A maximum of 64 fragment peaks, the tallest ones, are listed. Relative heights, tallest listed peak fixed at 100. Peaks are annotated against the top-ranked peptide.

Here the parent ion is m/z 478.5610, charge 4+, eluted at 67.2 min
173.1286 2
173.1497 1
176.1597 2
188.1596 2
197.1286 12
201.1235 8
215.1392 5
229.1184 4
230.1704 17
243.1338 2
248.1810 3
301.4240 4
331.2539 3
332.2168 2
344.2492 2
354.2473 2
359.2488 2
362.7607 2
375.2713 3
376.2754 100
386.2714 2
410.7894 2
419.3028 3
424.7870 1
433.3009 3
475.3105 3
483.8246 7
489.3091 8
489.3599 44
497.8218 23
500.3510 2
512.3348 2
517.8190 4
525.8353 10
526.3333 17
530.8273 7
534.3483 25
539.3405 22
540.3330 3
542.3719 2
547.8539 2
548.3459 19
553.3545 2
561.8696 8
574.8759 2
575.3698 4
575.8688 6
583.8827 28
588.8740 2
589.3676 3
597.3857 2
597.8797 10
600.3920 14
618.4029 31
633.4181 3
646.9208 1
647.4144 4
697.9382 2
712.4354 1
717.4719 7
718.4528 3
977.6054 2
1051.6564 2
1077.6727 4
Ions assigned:
m/z 376.2754: y1
m/z 489.3599: y2
m/z 618.4029: y3
m/z 717.4719: y4
m/z 386.2714: b1
m/z 542.3719: b2
m/z 433.3009: b5++
m/z 497.8218: b6++
m/z 332.2168: b6+++
m/z 548.3459: b7++
m/z 597.8797: b8++
m/z 647.4144: b9++
m/z 359.2488: y1-NH3
m/z 600.3920: y3-H2O
m/z 424.7870: b5-NH3++
m/z 977.6054: b6-NH3
m/z 489.3091: b6-NH3++
m/z 1077.6727: b7-H2O
m/z 539.3405: b7-H2O++
m/z 588.8740: b8-H2O++
m/z 589.3676: b8-NH3++
m/z 173.1286: int(TV-CO)
m/z 201.1235: int(TV)
m/z 215.1392: int(LE-CO)
m/z 229.1184: int(VE)
m/z 243.1338: int(LE)
m/z 230.1704: whole tag
Possible peptides: {"[TMT6plex]-RRPILETVVEIK[TMT6plex]": "99%"}
Modified residues: a TMT 6/10/11-plex tag on the N-terminus and a TMT 6/10/11-plex tag on K12
Mass error: +3.5 ppm
Intensity explained: 65%
Bond coverage: 9 of 11
Protein: Disks large homolog 2 (Dlg2, Q91XM9)
Taxon: Mus musculus
Measured neutral mass: 1910.215 Da
Residues whose order the peaks leave open: P3-L5

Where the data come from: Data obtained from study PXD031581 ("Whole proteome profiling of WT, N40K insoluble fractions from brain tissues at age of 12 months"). Material from Mus musculus was analysed. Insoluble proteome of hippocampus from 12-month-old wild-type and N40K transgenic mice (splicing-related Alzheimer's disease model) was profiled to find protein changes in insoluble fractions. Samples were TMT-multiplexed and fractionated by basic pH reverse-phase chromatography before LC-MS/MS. Sample conditions: run type: fraction series; material: hippocampus; time: 12 months of age; extract: RIPA-insoluble fraction (8 M urea, 2% SDS); tmt mix: wild type and N40K transgenic; fraction: 15. The peptides result from digestion with trypsin. The peptide ions were fragmented by HCD; the mass spectrometer was Q Exactive HF.